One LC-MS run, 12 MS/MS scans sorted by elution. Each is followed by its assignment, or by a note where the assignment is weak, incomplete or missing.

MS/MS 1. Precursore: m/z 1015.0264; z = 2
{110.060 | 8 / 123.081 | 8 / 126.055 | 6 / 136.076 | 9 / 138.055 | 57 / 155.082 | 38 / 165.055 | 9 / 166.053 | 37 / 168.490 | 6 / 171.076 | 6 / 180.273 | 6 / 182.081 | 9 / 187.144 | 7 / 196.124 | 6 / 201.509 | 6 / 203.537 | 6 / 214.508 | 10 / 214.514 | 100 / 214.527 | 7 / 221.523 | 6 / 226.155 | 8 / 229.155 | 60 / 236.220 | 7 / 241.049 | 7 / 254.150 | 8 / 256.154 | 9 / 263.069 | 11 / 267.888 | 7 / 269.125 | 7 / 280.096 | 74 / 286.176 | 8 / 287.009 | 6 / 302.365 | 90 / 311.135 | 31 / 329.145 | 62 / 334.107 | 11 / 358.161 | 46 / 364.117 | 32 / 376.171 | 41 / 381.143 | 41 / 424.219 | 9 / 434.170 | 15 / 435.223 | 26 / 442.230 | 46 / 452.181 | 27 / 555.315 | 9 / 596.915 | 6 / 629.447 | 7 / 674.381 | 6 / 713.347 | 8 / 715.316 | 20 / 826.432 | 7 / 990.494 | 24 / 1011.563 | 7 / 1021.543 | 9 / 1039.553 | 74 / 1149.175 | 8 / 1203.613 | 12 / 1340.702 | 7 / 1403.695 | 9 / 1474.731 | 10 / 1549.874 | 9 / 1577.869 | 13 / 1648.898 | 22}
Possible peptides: {"EAQIIAEAGRPGAVTIATNM(ox)": "near certain, 99%"}
Bonds covered: 10 of 19
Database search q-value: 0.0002
Source protein: Protein translocase subunit SecA (secA, Q5ZVH7)
Interpreted peaks: y_2 = 280.096, b_10 = 1039.553, b_3 = 329.145, b_4 = 442.230, y_3 = 381.143, internal-PG = 155.082, y_1 = 166.053, y_3-NH3 = 364.117, b_3-H2O = 311.135, y_4 = 452.181, y_10 = 990.494, b_17 = 1648.898, y_4-H2O = 434.170, b_16 = 1577.869, y_12 = 1203.613, y_2-NH3 = 263.069, y_15 = 1474.731, b_10-H2O = 1021.543, b_4-H2O = 424.219, a_16 = 1549.874, b_5 = 555.315, y_14 = 1403.695, internal-TIA = 286.176, b_8 = 826.432, a_10 = 1011.563

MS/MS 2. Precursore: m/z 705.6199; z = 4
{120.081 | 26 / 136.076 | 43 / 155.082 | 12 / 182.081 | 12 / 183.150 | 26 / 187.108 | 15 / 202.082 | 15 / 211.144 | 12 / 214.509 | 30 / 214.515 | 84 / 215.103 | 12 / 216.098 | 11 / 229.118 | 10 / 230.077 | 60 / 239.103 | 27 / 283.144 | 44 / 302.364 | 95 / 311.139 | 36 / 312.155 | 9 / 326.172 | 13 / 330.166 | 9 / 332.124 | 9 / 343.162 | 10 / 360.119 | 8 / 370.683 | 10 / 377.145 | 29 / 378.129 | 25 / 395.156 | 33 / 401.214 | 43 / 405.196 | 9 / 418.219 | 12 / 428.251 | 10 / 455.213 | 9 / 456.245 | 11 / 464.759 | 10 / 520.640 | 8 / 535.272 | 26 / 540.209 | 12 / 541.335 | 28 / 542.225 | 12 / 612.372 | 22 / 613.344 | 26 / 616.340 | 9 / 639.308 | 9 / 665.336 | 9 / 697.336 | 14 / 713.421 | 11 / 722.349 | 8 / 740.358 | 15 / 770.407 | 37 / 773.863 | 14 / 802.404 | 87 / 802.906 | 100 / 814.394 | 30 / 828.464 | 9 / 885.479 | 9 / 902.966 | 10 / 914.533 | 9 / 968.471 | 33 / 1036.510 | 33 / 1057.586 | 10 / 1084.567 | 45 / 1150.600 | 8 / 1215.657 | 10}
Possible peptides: {"KDAIIATNTSSIPLDEISSVM(ox)SKPER selected as M+1": "very likely, 90%"}
Bonds covered: 10 of 25
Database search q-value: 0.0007
Interpreted peaks: y_14^2 isotope = 802.906, y_14^2 = 802.404, b_11-H2O = 1084.567, y_3 = 401.214, y_14-CH4SO^2 = 770.407, y_9 = 1036.510, b_5 = 541.335, y_14^3 = 535.272, b_6 = 612.372, y_12^2 = 697.336, internal-PLD = 326.172, b_7 = 713.421, b_9-NH3^2 = 456.245, b_12 = 1215.657, b_9^2 = 464.759, b_4 = 428.251, internal-PLDE = 455.213, y_8-CH4SO = 885.479, internal-EIS = 330.166, y_5 = 616.340, y_12-CH4SO^2 = 665.336, internal-EIS-H2O = 312.155

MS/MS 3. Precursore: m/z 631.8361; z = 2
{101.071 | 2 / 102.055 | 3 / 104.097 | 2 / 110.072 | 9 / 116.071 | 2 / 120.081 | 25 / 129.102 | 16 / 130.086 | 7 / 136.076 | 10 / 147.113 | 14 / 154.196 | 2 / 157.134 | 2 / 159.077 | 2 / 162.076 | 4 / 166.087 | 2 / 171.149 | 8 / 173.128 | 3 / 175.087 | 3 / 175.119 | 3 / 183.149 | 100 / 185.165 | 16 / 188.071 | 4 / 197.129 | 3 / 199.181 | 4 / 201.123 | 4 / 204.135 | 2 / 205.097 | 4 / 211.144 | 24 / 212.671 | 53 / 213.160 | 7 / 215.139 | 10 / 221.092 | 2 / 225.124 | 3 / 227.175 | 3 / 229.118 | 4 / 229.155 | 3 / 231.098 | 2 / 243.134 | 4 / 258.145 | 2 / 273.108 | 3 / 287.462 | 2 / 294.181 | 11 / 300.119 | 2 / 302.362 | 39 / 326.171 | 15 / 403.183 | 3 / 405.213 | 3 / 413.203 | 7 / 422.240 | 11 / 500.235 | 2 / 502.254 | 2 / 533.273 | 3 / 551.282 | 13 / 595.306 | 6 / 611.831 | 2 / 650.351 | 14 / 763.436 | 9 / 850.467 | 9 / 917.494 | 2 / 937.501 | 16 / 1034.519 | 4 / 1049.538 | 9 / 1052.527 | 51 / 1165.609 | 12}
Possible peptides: {"PIDSSIVEQFK": "near certain, 99%"}
Bonds covered: 10 of 10
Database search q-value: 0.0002
Interpreted peaks: a_2 = 183.149, y_9 = 1052.527, Imm-F = 120.081, b_2 = 211.144, y_1-H2O = 129.102, internal-IV-CO = 185.165, y_8 = 937.501, b_3 = 326.171, y_5 = 650.351, y_1 = 147.113, y_4 = 551.282, y_10 = 1165.609, y_2 = 294.181, y_3 = 422.240, y_6 = 763.436, y_7 = 850.467, y_1-NH3 = 130.086, b_4 = 413.203, internal-IV = 213.160, b_6-H2O = 595.306, internal-ID = 229.118, y_9-H2O = 1034.519, internal-SI = 201.123, y_3-NH3 = 405.213, internal-IDSS = 403.183, Imm-E = 102.055, y_4-H2O = 533.273, internal-SI-CO = 173.128, Imm-Q = 101.071, b_5 = 500.235

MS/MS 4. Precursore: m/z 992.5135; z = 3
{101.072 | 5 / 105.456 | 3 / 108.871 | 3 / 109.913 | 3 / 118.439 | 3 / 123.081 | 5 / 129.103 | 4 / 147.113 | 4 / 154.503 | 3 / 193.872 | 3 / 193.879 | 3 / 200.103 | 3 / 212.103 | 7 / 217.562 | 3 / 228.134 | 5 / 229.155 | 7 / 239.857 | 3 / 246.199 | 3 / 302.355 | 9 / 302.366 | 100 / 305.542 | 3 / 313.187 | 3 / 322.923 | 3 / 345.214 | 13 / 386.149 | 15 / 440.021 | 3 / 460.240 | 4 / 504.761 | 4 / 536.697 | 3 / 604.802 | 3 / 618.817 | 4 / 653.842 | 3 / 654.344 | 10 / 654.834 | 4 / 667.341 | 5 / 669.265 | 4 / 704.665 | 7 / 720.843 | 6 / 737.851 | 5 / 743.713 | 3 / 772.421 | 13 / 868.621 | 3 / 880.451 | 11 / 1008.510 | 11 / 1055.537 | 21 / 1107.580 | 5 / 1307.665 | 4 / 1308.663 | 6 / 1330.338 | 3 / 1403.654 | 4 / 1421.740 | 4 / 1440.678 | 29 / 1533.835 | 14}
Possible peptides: {"VDLTTHNVQVQ(deam)ALLPNC(cam)PADAIQEPTK selected as M+2": "toss-up, 55%", "VDLTTHNVQVQALLPNC(cam)PADAIQEPTK selected as M+3": "long shot, 30%", "another sequence or form": "long shot, 15%"}
Source protein: MexH family multidrug efflux RND transporter periplasmic adaptor subunit (C3928_04330, A0A2S6F1G5)
Interpreted peaks (first sequence): y_13 = 1440.678, b_14 = 1533.835, y_3 = 345.214, b_9 = 1008.510, b_8 = 880.451, b_12 isotope = 1308.663, y_13^2 = 720.843, Imm-Q = 101.072, b_6 = 667.341, b_10 = 1107.580, y_1 = 147.113, y_1-H2O = 129.103, b_12 = 1307.665, b_11^2 = 618.817, b_9^2 = 504.761, internal-AIQ = 313.187

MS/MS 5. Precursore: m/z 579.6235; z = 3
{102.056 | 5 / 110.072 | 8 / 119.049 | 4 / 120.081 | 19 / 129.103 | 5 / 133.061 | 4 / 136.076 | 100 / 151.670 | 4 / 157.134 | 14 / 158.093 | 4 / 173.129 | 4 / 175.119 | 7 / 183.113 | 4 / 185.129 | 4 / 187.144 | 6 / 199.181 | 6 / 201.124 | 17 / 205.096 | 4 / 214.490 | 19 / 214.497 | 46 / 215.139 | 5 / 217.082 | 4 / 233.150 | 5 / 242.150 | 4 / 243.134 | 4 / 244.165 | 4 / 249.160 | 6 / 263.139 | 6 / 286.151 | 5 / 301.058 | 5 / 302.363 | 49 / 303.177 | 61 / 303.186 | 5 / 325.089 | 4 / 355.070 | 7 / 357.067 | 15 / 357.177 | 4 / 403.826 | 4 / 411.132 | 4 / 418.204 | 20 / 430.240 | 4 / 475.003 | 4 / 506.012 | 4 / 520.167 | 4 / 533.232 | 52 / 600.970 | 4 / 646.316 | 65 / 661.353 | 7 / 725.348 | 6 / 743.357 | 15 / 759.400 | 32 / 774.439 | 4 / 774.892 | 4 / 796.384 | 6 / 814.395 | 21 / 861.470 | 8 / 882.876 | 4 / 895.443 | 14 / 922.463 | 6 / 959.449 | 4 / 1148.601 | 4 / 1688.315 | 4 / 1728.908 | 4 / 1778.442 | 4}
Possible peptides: {"QLSEGLDAYLLDDQR selected as M+1": "near certain, 99%"}
Bonds covered: 9 of 14
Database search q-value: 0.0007
Interpreted peaks: Imm-Y = 136.076, y_5 = 646.316, y_2 = 303.177, y_4 = 533.232, y_6 = 759.400, b_8 = 814.395, y_3 = 418.204, internal-LS = 201.124, b_7 = 743.357, y_1 = 175.119, y_7 = 922.463, b_7-H2O = 725.348, b_8-H2O = 796.384, y_2-NH3 = 286.151, Imm-E = 102.056, y_1-NH3 = 158.093, b_9-H2O = 959.449, b_2 = 242.150, internal-SE = 217.082, internal-LS-H2O = 183.113, internal-GLDA = 357.177, internal-LS-CO = 173.129

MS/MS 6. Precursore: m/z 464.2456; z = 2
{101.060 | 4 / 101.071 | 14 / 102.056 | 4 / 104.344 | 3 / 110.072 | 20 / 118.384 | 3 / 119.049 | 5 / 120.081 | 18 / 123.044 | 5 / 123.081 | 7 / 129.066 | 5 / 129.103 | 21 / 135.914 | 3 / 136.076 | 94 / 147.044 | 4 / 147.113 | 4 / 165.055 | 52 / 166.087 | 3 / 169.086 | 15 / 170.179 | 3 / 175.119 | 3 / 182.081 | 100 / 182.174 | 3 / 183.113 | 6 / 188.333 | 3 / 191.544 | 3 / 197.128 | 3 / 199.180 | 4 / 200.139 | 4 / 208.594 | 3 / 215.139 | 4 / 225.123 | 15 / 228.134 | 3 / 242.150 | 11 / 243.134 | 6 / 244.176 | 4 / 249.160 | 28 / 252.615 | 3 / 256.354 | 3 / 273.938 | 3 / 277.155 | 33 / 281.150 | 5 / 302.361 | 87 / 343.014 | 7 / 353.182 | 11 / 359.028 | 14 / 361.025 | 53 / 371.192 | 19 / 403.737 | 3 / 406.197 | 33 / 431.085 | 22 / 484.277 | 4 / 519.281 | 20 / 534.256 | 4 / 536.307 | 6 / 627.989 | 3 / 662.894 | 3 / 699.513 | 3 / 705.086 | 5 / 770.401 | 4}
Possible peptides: {"YIELQVY": "very likely, 95%"}
Bonds covered: 5 of 6
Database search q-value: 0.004
Source protein: ATP synthase gamma chain (atpG, Q5ZRA0)
Interpreted peaks: y_1 = 182.081, Imm-Y = 136.076, b_3 = 406.197, b_2 = 277.155, a_2 = 249.160, b_4 = 519.281, internal-ELQ = 371.192, Imm-Q = 101.071, internal-ELQ-H2O = 353.182, y_2 = 281.150, internal-IELQ = 484.277, Imm-E = 102.056

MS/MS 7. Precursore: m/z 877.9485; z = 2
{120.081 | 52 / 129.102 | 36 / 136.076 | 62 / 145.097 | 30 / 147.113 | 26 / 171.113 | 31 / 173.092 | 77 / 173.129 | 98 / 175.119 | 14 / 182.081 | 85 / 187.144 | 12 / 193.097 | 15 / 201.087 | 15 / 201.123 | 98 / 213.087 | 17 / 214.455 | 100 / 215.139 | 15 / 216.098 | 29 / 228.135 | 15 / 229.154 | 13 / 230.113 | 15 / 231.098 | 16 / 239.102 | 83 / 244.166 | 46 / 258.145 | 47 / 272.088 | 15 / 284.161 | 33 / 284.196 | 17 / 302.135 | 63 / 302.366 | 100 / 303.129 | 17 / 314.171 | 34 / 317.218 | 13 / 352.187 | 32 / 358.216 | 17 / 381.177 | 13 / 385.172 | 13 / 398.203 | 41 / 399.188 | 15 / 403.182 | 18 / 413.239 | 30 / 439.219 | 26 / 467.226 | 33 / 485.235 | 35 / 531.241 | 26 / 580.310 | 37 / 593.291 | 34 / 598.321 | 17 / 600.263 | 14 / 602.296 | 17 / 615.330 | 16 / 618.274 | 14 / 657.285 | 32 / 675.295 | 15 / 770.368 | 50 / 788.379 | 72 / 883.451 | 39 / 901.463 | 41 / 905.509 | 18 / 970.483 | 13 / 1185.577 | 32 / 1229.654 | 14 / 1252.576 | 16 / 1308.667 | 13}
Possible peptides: {"TAETQSGILSNTLSIGY": "near certain, 99%"}
Bonds covered: 12 of 16
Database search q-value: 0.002
Interpreted peaks: y_1 = 182.081, y_2 = 239.102, b_2 = 173.092, b_8 = 788.379, b_3 = 302.135, Imm-Y = 136.076, b_8-H2O = 770.368, internal-SGI = 258.145, b_9 = 901.463, b_9-H2O = 883.451, b_12-H2O = 1185.577, y_3 = 352.187, b_7-H2O = 657.285, a_2 = 145.097, y_4 = 439.219, b_5 = 531.241, b_4 = 403.182, internal-GIL = 284.196, internal-SNT = 303.129, b_7 = 675.295, b_6 = 618.274, b_6-H2O = 600.263, b_10-H2O = 970.483, b_4-H2O = 385.172

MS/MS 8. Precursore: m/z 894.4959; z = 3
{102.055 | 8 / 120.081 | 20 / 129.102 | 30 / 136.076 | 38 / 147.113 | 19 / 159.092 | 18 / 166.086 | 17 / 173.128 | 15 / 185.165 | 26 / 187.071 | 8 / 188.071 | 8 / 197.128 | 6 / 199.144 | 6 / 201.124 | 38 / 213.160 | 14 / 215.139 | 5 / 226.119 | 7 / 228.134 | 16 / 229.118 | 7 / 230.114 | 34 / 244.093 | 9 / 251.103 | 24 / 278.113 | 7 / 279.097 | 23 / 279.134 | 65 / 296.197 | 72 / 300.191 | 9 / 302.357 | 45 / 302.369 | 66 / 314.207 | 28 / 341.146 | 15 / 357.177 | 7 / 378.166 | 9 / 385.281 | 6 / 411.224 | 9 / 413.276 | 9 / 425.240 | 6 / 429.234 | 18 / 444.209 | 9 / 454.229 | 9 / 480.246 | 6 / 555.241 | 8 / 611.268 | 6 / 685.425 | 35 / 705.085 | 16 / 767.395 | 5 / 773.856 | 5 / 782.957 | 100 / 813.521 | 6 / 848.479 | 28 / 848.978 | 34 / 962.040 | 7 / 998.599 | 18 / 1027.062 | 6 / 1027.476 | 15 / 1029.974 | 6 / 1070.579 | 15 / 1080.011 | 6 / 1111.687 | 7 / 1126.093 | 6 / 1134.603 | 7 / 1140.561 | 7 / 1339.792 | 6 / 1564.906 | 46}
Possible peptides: {"LSLVESENLMPQDLINAKPVSAAIK selected as M+1": "near certain, 98%"}
Bonds covered: 12 of 24
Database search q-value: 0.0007
Source protein: DNA-directed RNA polymerase subunit beta (rpoB, O86094)
Interpreted peaks: y_15^2 = 782.957, b_3-H2O = 296.197, y_15 = 1564.906, b_2 = 201.124, y_7 = 685.425, internal-SAA = 230.114, y_16^2 isotope = 848.978, y_1-H2O = 129.102, y_16^2 = 848.479, b_3 = 314.207, y_1 = 147.113, internal-SLVE = 429.234, y_10 = 998.599, internal-PQD = 341.146, a_2 = 173.128, internal-SLV = 300.191, internal-PQDL = 454.229, b_4 = 413.276, internal-SENL = 444.209, Imm-E = 102.055, internal-ENL = 357.177, y_21^2 = 1134.603, y_11 = 1111.687, y_18^2 = 962.040, y_21-NH3^2 = 1126.093, a_4 = 385.281, y_13 = 1339.792, y_8 = 813.521

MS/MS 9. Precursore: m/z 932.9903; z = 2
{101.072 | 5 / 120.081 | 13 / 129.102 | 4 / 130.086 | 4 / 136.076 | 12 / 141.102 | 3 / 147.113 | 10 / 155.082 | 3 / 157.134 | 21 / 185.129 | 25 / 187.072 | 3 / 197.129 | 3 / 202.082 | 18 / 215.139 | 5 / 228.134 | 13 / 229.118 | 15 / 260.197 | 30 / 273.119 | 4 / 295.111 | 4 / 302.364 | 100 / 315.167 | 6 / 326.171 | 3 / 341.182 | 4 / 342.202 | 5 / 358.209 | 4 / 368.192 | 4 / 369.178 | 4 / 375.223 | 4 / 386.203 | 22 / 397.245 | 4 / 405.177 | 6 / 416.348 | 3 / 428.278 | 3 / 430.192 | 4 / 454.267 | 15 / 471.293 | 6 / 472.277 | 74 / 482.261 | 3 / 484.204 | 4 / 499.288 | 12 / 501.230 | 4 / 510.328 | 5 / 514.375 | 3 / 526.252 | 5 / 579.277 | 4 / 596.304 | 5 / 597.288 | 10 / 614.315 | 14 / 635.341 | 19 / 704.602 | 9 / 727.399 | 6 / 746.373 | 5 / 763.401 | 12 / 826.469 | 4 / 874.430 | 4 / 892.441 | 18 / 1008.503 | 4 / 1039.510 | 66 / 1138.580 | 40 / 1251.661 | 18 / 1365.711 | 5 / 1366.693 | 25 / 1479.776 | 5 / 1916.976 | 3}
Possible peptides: {"IASNLN(deam)LVFEQYPDLK": "near certain, 99%"}
Bonds covered: 13 of 15
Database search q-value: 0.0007
Interpreted peaks: y_4 = 472.277, y_8 = 1039.510, y_9 = 1138.580, y_2 = 260.197, b_2 = 185.129, y_11 = 1366.693, b_4 = 386.203, a_2 = 157.134, y_5 = 635.341, y_7 = 892.441, internal-SN = 202.082, y_10 = 1251.661, y_4-H2O = 454.267, internal-LN(deam) = 229.118, b_6 = 614.315, Imm-F = 120.081, internal-NL = 228.134, y_6 = 763.401, b_5 = 499.288, Imm-Y = 136.076, y_1 = 147.113, b_6-NH3 = 597.288, internal-SNL = 315.167, b_7 = 727.399, a_5 = 471.293, internal-FEQ = 405.177, b_6-H2O = 596.304, Imm-Q = 101.072, y_12 = 1479.776, internal-LN(deam)L = 342.202, y_6-NH3 = 746.373, y_7-H2O = 874.430, y_3 = 375.223, b_4-H2O = 368.192, y_1-NH3 = 130.086, b_4-NH3 = 369.178, b_8 = 826.469, internal-ASN = 273.119, internal-SNLN(deam) = 430.192, a_4 = 358.209, y_1-H2O = 129.102, internal-PDL = 326.171, b_5-NH3 = 482.261

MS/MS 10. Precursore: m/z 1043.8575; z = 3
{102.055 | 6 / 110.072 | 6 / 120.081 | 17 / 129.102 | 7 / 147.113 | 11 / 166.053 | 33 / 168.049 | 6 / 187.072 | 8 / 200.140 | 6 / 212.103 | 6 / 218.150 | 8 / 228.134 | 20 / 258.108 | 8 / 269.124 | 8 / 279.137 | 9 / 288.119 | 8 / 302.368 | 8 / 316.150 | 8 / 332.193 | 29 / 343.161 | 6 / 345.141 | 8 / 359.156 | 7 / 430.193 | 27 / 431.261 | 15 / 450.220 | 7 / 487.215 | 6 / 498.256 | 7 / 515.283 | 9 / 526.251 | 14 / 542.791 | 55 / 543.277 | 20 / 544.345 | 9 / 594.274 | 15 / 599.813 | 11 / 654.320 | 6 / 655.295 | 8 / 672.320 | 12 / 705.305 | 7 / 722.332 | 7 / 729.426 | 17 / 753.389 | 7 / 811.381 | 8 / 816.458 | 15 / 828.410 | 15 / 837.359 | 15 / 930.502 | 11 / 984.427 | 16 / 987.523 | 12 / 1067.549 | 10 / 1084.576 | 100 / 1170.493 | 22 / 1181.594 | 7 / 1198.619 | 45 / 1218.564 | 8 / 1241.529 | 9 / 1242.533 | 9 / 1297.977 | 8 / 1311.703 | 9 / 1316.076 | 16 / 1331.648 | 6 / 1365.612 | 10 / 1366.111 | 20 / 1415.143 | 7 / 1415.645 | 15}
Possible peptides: {"SDLNIEGVENFIQTDAAINPGNSGGALVNAK selected as M+1": "near certain, 98%"}
Bonds covered: 19 of 30
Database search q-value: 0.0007
Interpreted peaks: y_12 = 1084.576, y_12^2 = 542.791, y_13 = 1198.619, y_3 = 332.193, b_4 = 430.193, internal-LN = 228.134, b_5 = 543.277, y_8 = 729.426, Imm-F = 120.081, y_4 = 431.261, b_8 = 828.410, y_9 = 816.458, b_5-NH3 = 526.251, y_11 = 987.523, b_6 = 672.320, y_1 = 147.113, y_13^2 = 599.813, y_10 = 930.502, y_12-NH3 = 1067.549, y_5 = 544.345, a_5 = 515.283, y_14 = 1311.703, internal-DAA = 258.108, b_11 = 1218.564, internal-QTD = 345.141, internal-TDA = 288.119, y_2 = 218.150, b_6-NH3 = 655.295, b_8-NH3 = 811.381, internal-EG = 187.072, b_3 = 316.150, internal-NPG = 269.124, y_13-NH3 = 1181.594, y_1-H2O = 129.102, internal-TDAA = 359.156, internal-NP = 212.103, b_12 = 1331.648, Imm-E = 102.055, internal-DLN = 343.161, y_2-H2O = 200.140

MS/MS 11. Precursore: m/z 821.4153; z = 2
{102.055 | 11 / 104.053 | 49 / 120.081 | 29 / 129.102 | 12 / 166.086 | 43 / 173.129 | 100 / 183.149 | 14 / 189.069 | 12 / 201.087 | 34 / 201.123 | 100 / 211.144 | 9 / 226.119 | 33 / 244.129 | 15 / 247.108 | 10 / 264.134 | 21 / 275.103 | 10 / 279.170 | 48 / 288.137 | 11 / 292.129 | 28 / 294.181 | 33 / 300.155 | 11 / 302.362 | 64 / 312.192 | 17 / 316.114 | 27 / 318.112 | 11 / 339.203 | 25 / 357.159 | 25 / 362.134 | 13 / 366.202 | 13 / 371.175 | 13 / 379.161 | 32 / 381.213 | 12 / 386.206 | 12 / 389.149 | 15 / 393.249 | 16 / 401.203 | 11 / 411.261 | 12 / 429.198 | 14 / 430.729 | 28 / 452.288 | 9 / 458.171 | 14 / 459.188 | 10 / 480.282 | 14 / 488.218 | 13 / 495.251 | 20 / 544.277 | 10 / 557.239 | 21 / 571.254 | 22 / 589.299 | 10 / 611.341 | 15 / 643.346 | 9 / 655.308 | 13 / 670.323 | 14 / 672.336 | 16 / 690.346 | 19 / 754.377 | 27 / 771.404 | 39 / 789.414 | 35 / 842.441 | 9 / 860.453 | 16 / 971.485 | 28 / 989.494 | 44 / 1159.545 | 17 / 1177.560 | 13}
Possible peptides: {"QYSPLTVAEMGVSLF": "near certain, 99%"}
Bonds covered: 11 of 14
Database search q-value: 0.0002
Source protein: ATP synthase subunit alpha 2 (atpA2, Q5ZR99)
Interpreted peaks: Imm-M = 104.053, y_2 = 279.170, b_9 = 989.494, y_1 = 166.086, b_7-H2O = 771.404, b_7 = 789.414, internal-GVS-H2O = 226.119, internal-PLT-H2O = 294.181, b_3 = 379.161, Imm-F = 120.081, b_9-H2O = 971.485, b_2 = 292.129, a_2 = 264.134, b_6 = 690.346, b_11-H2O = 1159.545, internal-PLT = 312.192, b_8 = 860.453, b_6-H2O = 672.336, internal-PLTVAE = 611.341, internal-AEMG = 389.149, internal-GVS = 244.129, b_11 = 1177.560, b_3-NH3 = 362.134, y_3 = 366.202, internal-PLTV = 411.261, internal-TVAE = 401.203, Imm-E = 102.055, internal-VAE = 300.155, internal-EMG = 318.112, internal-MGV = 288.137, b_4-NH3 = 459.188, b_5 = 589.299, b_2-NH3 = 275.103, b_8-H2O = 842.441

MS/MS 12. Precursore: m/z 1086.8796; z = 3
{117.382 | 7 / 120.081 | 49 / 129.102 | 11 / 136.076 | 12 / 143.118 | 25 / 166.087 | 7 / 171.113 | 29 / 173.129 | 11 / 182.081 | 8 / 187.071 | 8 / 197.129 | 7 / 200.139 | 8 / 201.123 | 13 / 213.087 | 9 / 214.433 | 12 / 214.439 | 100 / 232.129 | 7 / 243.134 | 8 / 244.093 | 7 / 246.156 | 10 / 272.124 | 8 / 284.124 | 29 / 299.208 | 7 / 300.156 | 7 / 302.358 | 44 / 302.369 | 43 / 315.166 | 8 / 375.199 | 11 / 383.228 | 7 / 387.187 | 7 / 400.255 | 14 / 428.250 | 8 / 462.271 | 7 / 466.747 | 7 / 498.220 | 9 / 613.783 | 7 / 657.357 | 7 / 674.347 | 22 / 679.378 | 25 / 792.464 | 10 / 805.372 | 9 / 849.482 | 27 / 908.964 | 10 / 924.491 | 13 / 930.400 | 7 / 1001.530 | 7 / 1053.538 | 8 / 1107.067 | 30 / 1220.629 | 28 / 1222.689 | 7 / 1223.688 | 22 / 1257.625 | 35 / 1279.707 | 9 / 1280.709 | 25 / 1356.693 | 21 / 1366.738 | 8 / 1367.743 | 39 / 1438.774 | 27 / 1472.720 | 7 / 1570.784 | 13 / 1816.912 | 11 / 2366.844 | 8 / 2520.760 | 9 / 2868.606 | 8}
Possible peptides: {"SLGGIENM(ox)GGLPDALFVVDVGFEHIAVEEAR selected as M+1": "very likely, 85%", "SLGGIEN(deam)M(ox)GGLPDALFVVDVGFEHIAVEEAR": "long shot, 5%"}
Bonds covered: 14 of 30
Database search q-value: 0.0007
Source protein: Small ribosomal subunit protein uS2 (rpsB, Q5ZUS8)
Interpreted peaks (first sequence): Imm-F = 120.081, y_11 = 1257.625, y_20^2 = 1107.067, internal-PDA = 284.124, y_23^2 = 1220.629, y_6 = 674.347, y_12 = 1356.693, a_5 = 400.255, b_2 = 201.123, y_8 = 924.491, y_14 = 1570.784, y_16 = 1816.912, y_3 = 375.199, a_2 = 173.129, y_16^2 = 908.964, y_2 = 246.156, b_5 = 428.250, b_4 = 315.166, internal-DVG = 272.124, y_9 = 1053.538, internal-GIE = 300.156

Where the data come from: This sample is of Legionella pneumophila origin. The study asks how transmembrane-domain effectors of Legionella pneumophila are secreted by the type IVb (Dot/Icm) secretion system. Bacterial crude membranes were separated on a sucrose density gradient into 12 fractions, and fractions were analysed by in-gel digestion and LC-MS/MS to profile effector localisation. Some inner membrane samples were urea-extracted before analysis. The protein sample was treated with trypsin for digestion. How were the spectra acquired? On Q Exactive, using HCD.